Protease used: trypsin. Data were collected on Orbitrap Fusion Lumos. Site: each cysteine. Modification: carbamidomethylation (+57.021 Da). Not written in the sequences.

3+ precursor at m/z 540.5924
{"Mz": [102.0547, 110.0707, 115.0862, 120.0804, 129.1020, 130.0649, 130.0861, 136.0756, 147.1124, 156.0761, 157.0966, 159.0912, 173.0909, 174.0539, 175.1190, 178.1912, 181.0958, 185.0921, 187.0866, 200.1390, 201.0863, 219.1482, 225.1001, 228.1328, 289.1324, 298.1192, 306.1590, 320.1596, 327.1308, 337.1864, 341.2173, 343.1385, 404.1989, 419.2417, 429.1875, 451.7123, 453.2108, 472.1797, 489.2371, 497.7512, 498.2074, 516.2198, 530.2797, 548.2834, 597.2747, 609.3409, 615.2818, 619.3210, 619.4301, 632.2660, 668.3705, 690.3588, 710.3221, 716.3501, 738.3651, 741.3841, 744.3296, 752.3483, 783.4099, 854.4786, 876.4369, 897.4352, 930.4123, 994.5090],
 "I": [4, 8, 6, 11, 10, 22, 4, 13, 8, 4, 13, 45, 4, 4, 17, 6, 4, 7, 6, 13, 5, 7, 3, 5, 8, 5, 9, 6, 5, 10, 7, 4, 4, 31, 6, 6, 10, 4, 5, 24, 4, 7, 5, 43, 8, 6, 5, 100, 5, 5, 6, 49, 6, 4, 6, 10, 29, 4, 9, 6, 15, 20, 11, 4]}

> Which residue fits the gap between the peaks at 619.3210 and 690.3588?
The distance between the peaks is 71.0378, which fits the residue mass of alanine (A), 71.0371.

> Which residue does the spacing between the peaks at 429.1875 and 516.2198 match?
For a gap of 87.0323, the match is serine (S), with residue mass 87.0320.

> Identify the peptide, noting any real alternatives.
YQHSVEWAAELMR (near certain, 99%)

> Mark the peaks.
y1 +R 175.12
y2 +M 306.16
y3 +L 419.24
y4 +E 548.28
y5 +A 619.32
y6 +A 690.36
y7 +W 876.44
b3 +YQH 429.19
b4 +S 516.22
b5 +V 615.28
b6 +E 744.33
b7 +W 930.41
y2-NH3 289.13
y4-H2O 530.28
b4-H2O 498.21
b5-H2O 597.27
internal AE-CO 173.09
internal AE 201.09
internal HSVE 453.21
immonium E 102.05
immonium H 110.07
immonium Y 136.08
immonium W 159.09

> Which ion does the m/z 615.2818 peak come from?
m/z 615.2818 is due to b5, that is, the first 5 residues (YQHSV), charge 1+.